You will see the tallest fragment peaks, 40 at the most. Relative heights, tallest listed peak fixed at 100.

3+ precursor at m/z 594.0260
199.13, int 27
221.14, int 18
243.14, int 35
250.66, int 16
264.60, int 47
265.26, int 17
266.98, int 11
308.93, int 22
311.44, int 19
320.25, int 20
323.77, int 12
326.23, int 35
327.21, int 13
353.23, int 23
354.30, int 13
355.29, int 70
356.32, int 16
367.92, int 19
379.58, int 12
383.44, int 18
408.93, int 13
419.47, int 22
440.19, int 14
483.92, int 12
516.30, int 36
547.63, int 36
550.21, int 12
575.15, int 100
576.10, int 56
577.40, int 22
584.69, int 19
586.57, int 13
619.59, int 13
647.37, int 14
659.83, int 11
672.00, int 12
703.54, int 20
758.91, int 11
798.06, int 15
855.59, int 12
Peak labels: none made
Possible sequences: no reliable match
Measured neutral mass: 1779.056 Da

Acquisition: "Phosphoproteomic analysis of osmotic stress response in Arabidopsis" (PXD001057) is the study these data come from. Taxon: Arabidopsis thaliana. The sample: strain: Columbia-0; genotype: wild type; time: 10 d growth, 5 min treatment; medium: modified Murashige and Skoog liquid medium with 1% sucrose; extract: soluble fraction, phosphopeptides enriched by TiO2; fraction: SCX fraction 4. MS instrument: LTQ Orbitrap. Fragment tolerance: 0.5 m/z.